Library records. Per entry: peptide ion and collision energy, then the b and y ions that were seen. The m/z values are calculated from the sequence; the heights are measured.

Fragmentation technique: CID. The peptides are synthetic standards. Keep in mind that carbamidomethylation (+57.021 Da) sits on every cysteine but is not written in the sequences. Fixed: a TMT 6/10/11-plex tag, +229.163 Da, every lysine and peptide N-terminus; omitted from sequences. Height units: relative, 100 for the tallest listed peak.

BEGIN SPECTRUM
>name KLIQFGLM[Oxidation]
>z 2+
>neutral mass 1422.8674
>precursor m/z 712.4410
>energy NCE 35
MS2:
* 279.137 | 3 [y2]
* 336.159 | 3 [y3]
* 471.331 | 20 [b4++]
* 483.227 | 9 [y4]
* 544.865 | 18 [b5++]
* 573.376 | 84 [b6++]
* 587.428 | 8 [b1]
* 611.286 | 4 [y5]
* 629.918 | 100 [b7++]
* 700.512 | 6 [b2]
* 813.596 | 17 [b3]
* 837.454 | 1 [y7]
* 941.655 | 21 [b4]
* 1088.723 | 7 [b5]
* 1145.745 | 5 [b6]
* 1258.829 | 6 [b7]
END SPECTRUM

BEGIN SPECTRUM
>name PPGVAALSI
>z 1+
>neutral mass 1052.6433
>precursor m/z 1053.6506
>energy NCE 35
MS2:
* 481.297 | 9 [b3]
* 580.366 | 32 [b4]
* 651.403 | 38 [b5]
* 722.440 | 77 [b6]
* 727.435 | 4 [y8]
* 835.524 | 100 [b7]
* 922.556 | 57 [b8]
END SPECTRUM

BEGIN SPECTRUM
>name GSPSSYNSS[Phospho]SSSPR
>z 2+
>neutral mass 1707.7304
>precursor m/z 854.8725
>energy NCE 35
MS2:
* 272.172 | 28 [y2]
* 287.192 | 5 [b1]
* 359.204 | 15 [y3]
* 374.224 | 29 [b2]
* 394.153 | 3 [y7++]
* 446.236 | 16 [y4]
* 451.174 | 2 [y8++]
* 471.276 | 16 [b3]
* 532.706 | 3 [y9++]
* 533.268 | 100 [y5]
* 558.308 | 18 [b4]
* 576.222 | 10 [y10++]
* 619.738 | 5 [y11++]
* 645.341 | 23 [b5]
* 668.264 | 6 [y12++]
* 700.266 | 11 [y6]
* 711.780 | 10 [y13++]
* 787.298 | 12 [y7]
* 808.404 | 52 [b6]
* 901.341 | 11 [y8]
* 922.447 | 26 [b7]
* 1009.479 | 14 [b8]
* 1064.404 | 11 [y9]
* 1151.437 | 11 [y10]
* 1176.477 | 3 [b9]
* 1238.469 | 21 [y11]
* 1263.509 | 5 [b10]
* 1335.521 | 31 [y12]
* 1350.541 | 9 [b11]
* 1422.553 | 3 [y13]
* 1437.573 | 13 [b12]
* 1534.626 | 7 [b13]
END SPECTRUM

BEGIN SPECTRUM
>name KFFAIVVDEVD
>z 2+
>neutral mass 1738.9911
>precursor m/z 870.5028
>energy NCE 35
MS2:
* 477.183 | 7 [y4]
* 533.347 | 22 [b5++]
* 582.881 | 35 [b6++]
* 587.428 | 2 [b1]
* 632.415 | 23 [b7++]
* 675.320 | 1 [y6]
* 689.929 | 76 [b8++]
* 734.497 | 2 [b2]
* 754.450 | 100 [b9++]
* 788.404 | 3 [y7]
* 803.984 | 62 [b10++]
* 881.565 | 2 [b3]
* 952.602 | 3 [b4]
* 1065.686 | 7 [b5]
* 1164.755 | 6 [b6]
* 1263.823 | 3 [b7]
* 1378.850 | 1 [b8]
END SPECTRUM

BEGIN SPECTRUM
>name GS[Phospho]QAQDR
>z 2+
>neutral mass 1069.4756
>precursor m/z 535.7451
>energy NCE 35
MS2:
* 175.119 | 57 [y1]
* 287.192 | 12 [b1]
* 290.146 | 22 [y2]
* 392.653 | 11 [y6++]
* 418.204 | 35 [y3]
* 454.190 | 56 [b2]
* 489.242 | 54 [y4]
* 582.249 | 16 [b3]
* 617.300 | 100 [y5]
* 653.286 | 30 [b4]
* 781.344 | 21 [b5]
* 784.299 | 4 [y6]
* 896.371 | 88 [b6]
END SPECTRUM

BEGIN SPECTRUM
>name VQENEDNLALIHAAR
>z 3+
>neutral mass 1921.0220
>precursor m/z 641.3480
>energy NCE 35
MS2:
* 227.630 | 3 [y4++]
* 246.156 | 2 [y2]
* 284.172 | 4 [y5++]
* 317.193 | 8 [y3]
* 329.239 | 4 [b1]
* 340.714 | 7 [y6++]
* 376.232 | 10 [y7++]
* 432.774 | 4 [y8++]
* 454.252 | 34 [y4]
* 457.297 | 8 [b2]
* 489.796 | 9 [y9++]
* 547.309 | 5 [y10++]
* 567.336 | 31 [y5]
* 586.340 | 100 [b3]
* 611.831 | 2 [y11++]
* 668.852 | 2 [y12++]
* 680.420 | 33 [y6]
* 700.383 | 6 [b4]
* 733.373 | 1 [y13++]
* 751.457 | 37 [y7]
* 797.403 | 2 [y14++]
* 803.425 | 13 [b12++]
* 829.425 | 7 [b5]
* 838.944 | 5 [b13++]
* 864.541 | 4 [y8]
* 874.462 | 9 [b14++]
* 944.452 | 9 [b6]
* 978.584 | 2 [y9]
* 1058.495 | 16 [b7]
* 1093.611 | 1 [y10]
* 1171.579 | 3 [b8]
* 1242.616 | 4 [b9]
* 1355.700 | 1 [b10]
* 1468.785 | 2 [b11]
END SPECTRUM